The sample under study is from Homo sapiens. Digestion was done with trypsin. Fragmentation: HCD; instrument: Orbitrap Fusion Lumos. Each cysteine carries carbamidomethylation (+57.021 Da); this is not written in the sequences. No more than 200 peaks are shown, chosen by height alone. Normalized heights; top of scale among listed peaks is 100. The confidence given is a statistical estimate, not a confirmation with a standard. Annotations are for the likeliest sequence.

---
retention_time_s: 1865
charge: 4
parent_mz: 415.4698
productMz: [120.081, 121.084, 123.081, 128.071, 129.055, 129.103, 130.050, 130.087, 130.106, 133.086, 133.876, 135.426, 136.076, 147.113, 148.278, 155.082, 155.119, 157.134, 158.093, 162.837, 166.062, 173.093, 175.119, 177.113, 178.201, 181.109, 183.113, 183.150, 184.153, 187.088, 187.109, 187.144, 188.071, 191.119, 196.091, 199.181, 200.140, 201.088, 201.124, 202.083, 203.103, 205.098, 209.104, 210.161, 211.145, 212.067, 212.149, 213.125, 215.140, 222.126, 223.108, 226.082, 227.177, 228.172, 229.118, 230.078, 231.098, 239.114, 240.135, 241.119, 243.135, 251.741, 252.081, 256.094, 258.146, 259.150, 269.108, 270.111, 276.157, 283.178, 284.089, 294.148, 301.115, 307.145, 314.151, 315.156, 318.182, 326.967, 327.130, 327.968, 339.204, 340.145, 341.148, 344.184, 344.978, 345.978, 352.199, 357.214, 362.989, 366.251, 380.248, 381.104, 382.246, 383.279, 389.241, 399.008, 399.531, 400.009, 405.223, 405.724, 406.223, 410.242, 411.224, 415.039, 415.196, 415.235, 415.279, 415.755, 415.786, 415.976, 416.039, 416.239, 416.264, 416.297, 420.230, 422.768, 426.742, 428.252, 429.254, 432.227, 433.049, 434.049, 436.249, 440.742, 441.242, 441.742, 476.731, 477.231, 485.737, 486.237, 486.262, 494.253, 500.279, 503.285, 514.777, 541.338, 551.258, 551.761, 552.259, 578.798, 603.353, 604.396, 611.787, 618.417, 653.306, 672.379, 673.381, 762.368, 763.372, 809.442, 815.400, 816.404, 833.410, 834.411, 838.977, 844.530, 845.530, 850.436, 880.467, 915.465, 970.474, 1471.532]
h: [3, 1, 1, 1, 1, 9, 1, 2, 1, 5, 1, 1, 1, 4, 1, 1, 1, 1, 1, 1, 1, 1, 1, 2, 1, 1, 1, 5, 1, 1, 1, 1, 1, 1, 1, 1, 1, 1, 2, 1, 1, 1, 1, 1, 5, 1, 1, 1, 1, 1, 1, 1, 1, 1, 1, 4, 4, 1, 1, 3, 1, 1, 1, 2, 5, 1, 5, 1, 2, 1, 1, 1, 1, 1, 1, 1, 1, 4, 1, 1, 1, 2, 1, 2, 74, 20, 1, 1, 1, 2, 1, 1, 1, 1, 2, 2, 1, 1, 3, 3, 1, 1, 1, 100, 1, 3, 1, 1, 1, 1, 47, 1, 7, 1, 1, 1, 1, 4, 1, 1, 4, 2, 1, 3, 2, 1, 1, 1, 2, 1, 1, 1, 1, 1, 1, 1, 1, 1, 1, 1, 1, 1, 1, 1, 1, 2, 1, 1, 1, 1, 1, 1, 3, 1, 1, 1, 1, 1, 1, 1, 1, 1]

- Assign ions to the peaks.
  147.113 y1 +K; 276.157 y2 +E; 389.241 y3 +L; 503.285 y4 +N; 850.436 y7 +AFE; 494.253 y8(2+) +H; 228.172 b2 +KV; 357.214 b3 +E; 428.252 b4 +A; 541.338 b5 +I; 672.379 b6 +M; 809.442 b7 +H; 405.223 b7(2+); 880.467 b8 +A; 440.742 b8(2+); 578.798 b10(2+) +FE; 129.103 y1-H2O; 130.087 y1-NH3; 258.146 y2-H2O; 486.262 y4-NH3; 762.368 y6-NH3; 833.410 y7-NH3; 970.474 y8-NH3; 485.737 y8-NH3(2+); 551.258 y9-NH3(2+); 210.161 b2-H2O; 211.145 b2-NH3; 339.204 b3-H2O; 410.242 b4-H2O; 411.224 b4-NH3; 432.227 b8-NH3(2+); 340.145 int(MHA); 120.081 imm. F; 121.084 imm. F 13C; 130.106 y1-H2O 13C; 212.149 b2-NH3 13C; 259.150 y2-H2O 13C; 341.148 int(MHA) 13C; 405.724 b7(2+) 13C; 406.223 b7(2+) 13C2; 429.254 b4 13C; 441.242 b8(2+) 13C; 441.742 b8(2+) 13C2; 486.237 y8-NH3(2+) 13C; 551.761 y9-NH3(2+) 13C; 552.259 y9-NH3(2+) 13C2; 673.381 b6 13C; 763.372 y6-NH3 13C; 834.411 y7-NH3 13C

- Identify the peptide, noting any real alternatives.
  1. KVEAIMHAFENLEK 0.99